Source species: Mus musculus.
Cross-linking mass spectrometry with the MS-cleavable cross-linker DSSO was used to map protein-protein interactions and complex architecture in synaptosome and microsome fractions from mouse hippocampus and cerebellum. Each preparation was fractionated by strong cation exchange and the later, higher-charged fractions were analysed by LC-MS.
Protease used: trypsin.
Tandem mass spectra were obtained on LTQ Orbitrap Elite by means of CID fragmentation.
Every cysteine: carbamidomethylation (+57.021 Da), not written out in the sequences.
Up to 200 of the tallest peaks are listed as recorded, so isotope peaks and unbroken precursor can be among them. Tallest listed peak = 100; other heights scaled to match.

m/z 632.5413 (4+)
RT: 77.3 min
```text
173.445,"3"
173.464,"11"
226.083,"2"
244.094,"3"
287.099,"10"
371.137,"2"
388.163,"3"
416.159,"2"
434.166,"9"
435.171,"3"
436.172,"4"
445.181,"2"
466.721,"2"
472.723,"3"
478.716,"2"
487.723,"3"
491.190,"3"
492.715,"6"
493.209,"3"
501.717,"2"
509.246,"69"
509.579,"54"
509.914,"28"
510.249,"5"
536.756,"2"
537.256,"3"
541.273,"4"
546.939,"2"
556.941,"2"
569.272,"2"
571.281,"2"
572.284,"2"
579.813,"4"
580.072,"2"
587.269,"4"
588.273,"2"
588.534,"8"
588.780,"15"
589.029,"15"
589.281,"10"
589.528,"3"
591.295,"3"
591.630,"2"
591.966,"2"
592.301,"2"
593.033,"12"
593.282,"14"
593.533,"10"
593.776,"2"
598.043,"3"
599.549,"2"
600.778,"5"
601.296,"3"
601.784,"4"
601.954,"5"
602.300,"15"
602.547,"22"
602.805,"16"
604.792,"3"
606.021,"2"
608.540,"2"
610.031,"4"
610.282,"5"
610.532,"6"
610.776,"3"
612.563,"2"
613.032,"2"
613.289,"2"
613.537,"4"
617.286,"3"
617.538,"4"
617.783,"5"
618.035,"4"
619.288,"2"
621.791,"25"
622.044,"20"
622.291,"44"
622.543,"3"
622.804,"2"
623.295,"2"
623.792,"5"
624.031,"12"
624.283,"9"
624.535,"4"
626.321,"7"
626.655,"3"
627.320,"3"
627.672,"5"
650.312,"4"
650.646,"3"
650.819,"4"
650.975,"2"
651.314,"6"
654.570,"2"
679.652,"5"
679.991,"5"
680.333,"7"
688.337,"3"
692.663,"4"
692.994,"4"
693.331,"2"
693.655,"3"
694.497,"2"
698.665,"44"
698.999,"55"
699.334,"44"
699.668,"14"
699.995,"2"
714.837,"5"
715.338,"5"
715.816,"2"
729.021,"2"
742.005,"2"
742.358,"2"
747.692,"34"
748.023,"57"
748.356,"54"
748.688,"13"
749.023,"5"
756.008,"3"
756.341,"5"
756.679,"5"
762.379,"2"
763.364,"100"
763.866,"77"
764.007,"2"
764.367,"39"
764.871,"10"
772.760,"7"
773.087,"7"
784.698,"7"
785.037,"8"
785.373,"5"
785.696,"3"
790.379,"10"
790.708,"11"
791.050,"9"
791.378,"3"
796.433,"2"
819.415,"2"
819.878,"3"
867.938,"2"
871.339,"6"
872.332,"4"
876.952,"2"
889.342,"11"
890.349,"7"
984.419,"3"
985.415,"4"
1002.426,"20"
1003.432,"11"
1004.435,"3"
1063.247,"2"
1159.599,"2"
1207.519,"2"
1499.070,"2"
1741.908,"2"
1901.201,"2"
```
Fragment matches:
y7++ 472.723
y8++ 536.756
y9++ 600.778
y10++ 650.312
y11++ 714.837
y12++ 763.364
y12+++ 509.246
y13+++ 546.939
y17+++ 679.652
y18+++ 698.665
y19+++ 747.692
y20+++ 790.379
y20++++ 593.033
b2 287.099
b3 434.166
b4 491.190
b8 889.342
b8++ 445.181
b9 1002.426
b9++ 501.717
b19+++ 756.008
b3-H2O 416.159
b8-H2O 871.339
b8-NH3 872.332
b8-H2O++ 436.172
b9-H2O 984.419
b9-NH3 985.415
b9-H2O++ 492.715
b9-NH3++ 493.209
b3 iso1 435.171
y12+++ iso1 509.579
y12+++ iso2 509.914
y12+++ iso3 510.249
y20++++ iso1 593.282
y20++++ iso2 593.533
y10++ iso1 650.819
y17+++ iso1 679.991
y18+++ iso1 698.999
y18+++ iso2 699.334
y18+++ iso3 699.668
y11++ iso1 715.338
y19+++ iso1 748.023
y19+++ iso2 748.356
y19+++ iso3 748.688
b19+++ iso1 756.341
b19+++ iso2 756.679
y12++ iso1 763.866
y12++ iso2 764.367
y12++ iso3 764.871
y20+++ iso1 790.708
y20+++ iso2 791.050
y20+++ iso3 791.378
b8 iso1 890.349
b9 iso1 1003.432
b9 iso2 1004.435
Putative peptide: (+43.01)-DQFGSSHSLPEVQQHMREESR 0.55
Neutral mass: 2526.136 Da